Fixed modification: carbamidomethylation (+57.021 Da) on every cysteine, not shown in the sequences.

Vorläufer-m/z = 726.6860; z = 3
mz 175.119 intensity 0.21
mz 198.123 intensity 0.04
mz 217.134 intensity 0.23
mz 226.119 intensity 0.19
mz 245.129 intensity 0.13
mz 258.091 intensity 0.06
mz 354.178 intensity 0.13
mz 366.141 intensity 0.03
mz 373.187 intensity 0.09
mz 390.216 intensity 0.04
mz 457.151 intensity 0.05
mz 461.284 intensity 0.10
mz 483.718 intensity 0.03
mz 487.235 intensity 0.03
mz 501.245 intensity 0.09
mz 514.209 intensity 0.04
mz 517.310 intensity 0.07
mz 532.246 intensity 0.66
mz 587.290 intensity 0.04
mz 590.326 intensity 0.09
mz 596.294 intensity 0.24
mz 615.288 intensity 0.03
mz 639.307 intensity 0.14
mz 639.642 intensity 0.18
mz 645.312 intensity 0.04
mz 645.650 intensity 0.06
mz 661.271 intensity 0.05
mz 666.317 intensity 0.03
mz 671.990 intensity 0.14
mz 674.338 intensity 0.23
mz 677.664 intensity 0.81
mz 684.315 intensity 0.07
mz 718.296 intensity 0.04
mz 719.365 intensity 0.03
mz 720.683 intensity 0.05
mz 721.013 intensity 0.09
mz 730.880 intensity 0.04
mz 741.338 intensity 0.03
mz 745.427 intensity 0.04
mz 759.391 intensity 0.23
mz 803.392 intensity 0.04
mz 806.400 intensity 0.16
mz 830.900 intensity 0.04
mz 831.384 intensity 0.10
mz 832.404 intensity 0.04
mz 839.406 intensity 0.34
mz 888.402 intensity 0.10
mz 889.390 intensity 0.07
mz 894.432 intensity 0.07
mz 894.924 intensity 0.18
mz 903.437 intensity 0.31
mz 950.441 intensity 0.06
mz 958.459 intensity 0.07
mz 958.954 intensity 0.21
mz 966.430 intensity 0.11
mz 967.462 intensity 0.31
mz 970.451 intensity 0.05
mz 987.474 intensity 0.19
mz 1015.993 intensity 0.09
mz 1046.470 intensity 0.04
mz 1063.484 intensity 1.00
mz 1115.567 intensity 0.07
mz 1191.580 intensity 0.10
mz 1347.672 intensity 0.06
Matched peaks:
* 175.119 = y(1)
* 198.123 = internal PQ-CO
* 217.134 = a(2)
* 226.119 = internal PQ
* 245.129 = b(2)
* 258.091 = internal PC
* 354.178 = internal PQQ
* 373.187 = b(3)
* 461.284 = y(4)
* 483.718 = y(8)^2
* 501.245 = b(4)
* 514.209 = internal PQQC
* 532.246 = y(9)^2
* 587.290 = y(10)-H2O^2
* 590.326 = y(5)
* 596.294 = y(10)^2
* 645.312 = y(17)^3
* 645.650 = y(17)^3 13C
* 661.271 = b(5)
* 674.338 = y(12)^2
* 677.664 = y(18)^3
* 684.315 = internal PQQCGI
* 718.296 = b(6)
* 719.365 = y(6)
* 720.683 = parent-H2O^3
* 721.013 = parent-NH3^3
* 730.880 = y(13)^2
* 759.391 = y(14)^2
* 803.392 = a(7)
* 806.400 = y(7)
* 830.900 = y(15)-NH3^2
* 831.384 = b(7)
* 839.406 = y(15)^2
* 888.402 = b(8)
* 894.432 = y(16)-H2O^2
* 894.924 = y(16)-NH3^2
* 903.437 = y(16)^2
* 958.459 = y(17)-H2O^2
* 958.954 = y(17)-NH3^2
* 966.430 = y(8)
* 967.462 = y(17)^2
* 970.451 = b(9)-NH3
* 987.474 = b(9)
* 1015.993 = y(18)^2
* 1063.484 = y(9)
* 1115.567 = b(10)
* 1191.580 = y(10)
* 1347.672 = y(12)
Rank 1: FPQQCGIGVKPCSEEGTKR - 99%
Modifications: only the fixed ones | Molecular formula: C91H148N28O30S2 | Calculated mass: 2177.0358 Da | Explained intensity: 88% | Bond coverage: 16 of 18 | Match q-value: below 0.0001 | Source protein: Isocitrate dehydrogenase [NADP] (GPY51_01380, A0A6L9JME1) | Residues: 191-209 | Measured neutral mass: 2177.036 Da | Order not fixed by the main ion series: G16-K18

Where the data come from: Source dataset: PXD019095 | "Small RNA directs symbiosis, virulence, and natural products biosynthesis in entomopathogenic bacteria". In terms of species, the sample is from Photorhabdus laumondii. The sample was digested using trypsin. Source instrument: Q Exactive.